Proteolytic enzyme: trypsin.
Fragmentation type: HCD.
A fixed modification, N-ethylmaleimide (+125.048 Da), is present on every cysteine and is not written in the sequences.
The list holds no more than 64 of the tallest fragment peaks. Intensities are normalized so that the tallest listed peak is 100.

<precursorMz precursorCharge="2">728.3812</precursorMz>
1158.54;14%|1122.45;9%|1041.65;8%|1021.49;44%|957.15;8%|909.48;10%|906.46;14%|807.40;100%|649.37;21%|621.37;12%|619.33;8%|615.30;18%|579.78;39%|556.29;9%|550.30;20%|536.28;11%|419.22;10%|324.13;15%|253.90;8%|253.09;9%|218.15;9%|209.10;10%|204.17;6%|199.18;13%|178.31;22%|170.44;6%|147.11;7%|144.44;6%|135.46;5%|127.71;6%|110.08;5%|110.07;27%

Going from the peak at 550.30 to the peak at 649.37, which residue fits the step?
The two peaks differ by 99.07; this matches valine (V), residue mass 99.07.

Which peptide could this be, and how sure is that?
* LLAHDVPYQSNAK, probability 99%

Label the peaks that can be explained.
y1 +K = 147.11 | y2 +A = 218.15 | y4 +SN = 419.22 | y7 +PYQ = 807.40 | y8 +V = 906.46 | y9 +D = 1021.49 | y10 +H = 1158.54 | y10++ = 579.78 | y11++ +A = 615.30 | b5 = 550.30 | b6 +V = 649.37 | b8 +PY = 909.48 | a2 = 199.18 | a6 = 621.37 | int. AH = 209.10 | int. HD = 253.09 | int. AHD = 324.13 | imm(H) = 110.07

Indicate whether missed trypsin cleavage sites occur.
Zero missed sites.